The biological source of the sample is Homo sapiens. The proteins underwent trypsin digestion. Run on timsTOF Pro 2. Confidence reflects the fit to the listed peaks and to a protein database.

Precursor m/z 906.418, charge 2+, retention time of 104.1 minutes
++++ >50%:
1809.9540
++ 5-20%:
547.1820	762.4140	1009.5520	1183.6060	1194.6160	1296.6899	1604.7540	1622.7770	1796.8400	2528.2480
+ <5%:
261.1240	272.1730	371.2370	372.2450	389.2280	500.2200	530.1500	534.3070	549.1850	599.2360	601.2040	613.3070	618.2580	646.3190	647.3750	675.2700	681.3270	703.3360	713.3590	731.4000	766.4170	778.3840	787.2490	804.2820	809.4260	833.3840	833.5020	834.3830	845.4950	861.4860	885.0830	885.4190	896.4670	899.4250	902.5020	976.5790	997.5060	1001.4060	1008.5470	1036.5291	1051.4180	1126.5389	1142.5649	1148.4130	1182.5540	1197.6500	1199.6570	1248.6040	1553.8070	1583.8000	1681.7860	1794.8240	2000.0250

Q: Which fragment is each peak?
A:
| m/z | ion |
|---|---|
| 272.1730 | y2 |
| 371.2370 | y3 |
| 530.1500 | b4-NH3 |
| 534.3070 | y4 |
| 547.1820 | b4 |
| 601.2040 | b5-NH3 |
| 647.3750 | y5 |
| 762.4140 | y6 |
| 787.2490 | b7-NH3 |
| 804.2820 | b7 |
| 861.4860 | y7 |
| 1008.5470 | y8 |
| 1148.4130 | b10-NH3 |
| 1194.6160 | y10 |
| 1248.6040 | y11-NH3 |
| 1604.7540 | y14-H2O |
| 1622.7770 | y14 |

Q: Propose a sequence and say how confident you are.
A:
1. [Acetyl]-M[Oxidation]QNDAGEFVDLYVPR	confident, 99%

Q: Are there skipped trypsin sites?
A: Zero missed sites.